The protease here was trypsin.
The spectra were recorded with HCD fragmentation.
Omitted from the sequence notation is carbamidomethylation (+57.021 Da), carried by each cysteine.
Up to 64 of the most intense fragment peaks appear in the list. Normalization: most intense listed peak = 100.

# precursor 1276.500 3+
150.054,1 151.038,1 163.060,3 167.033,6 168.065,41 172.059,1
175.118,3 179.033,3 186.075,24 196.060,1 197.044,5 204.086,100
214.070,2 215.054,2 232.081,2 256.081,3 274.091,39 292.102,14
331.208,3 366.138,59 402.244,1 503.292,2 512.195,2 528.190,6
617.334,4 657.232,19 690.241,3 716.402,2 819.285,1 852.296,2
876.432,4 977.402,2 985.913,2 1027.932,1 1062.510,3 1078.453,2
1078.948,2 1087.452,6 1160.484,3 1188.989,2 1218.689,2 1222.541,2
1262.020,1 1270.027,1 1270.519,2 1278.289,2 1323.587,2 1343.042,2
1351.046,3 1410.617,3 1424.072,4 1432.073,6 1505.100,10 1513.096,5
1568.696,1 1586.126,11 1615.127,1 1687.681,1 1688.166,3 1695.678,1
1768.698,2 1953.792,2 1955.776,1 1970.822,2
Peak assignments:
- 175.118: y1 +R
- 331.208: y3 +GV
- 402.244: y4 +A
- 503.292: y5 +T
- 617.334: y6 +N
- 716.402: y7 +V
- 876.432: y8 +C
- 1062.510: y9 +W
- 1222.541: y10 +C
- 1323.587: y11 +T
- 168.065: ox HexNAc-2H2O
- 186.075: ox HexNAc-H2O
- 204.086: ox HexNAc
- 274.091: ox NeuAc-H2O
- 292.102: ox NeuAc
- 366.138: ox HexHexNAc
- 528.190: ox Hex2HexNAc
- 657.232: ox HexHexNAcNeuAc
- 1262.020: Y3²⁺
- 1343.042: Y4²⁺
- 1424.072: Y5²⁺
Assignment: QCNGTATCWCVNTAGVR, glycosylated (about 1873 Da of glycan, composition uncertain)
Certainty: probable
Precursor neutral mass: 3826.478 Da